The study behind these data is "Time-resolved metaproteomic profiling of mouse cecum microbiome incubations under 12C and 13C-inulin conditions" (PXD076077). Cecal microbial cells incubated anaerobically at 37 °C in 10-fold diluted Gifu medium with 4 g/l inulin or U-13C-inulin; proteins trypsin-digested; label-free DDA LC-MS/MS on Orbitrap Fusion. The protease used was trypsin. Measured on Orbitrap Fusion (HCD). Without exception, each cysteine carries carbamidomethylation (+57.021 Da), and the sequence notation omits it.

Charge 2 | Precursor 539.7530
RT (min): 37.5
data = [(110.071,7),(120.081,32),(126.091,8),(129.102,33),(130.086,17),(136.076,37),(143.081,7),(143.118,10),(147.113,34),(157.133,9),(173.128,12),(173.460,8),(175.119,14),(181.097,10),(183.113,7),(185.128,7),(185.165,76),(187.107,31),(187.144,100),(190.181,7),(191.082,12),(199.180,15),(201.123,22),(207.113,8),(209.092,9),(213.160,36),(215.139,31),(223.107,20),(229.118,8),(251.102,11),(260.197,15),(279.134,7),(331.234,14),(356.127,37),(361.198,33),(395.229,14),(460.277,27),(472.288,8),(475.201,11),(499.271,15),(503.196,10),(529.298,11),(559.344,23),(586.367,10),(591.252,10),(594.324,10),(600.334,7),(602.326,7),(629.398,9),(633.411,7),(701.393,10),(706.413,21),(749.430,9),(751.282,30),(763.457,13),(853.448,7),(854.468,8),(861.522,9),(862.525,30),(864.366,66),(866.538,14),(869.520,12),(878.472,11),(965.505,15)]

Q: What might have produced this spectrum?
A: TILCDDWR
Confidence in the match: 98%
Other possibilities: none

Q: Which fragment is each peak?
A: y1 = 175.12, y2 = 361.20, y4 = 591.25, y5 = 751.28, y6 = 864.37, b2 = 215.14, a2 = 187.14

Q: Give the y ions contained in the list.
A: y1, y2, y4, y5 and y6.

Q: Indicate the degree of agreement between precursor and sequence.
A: The mass error is +0.1 ppm, as the calculated m/z is 539.7529.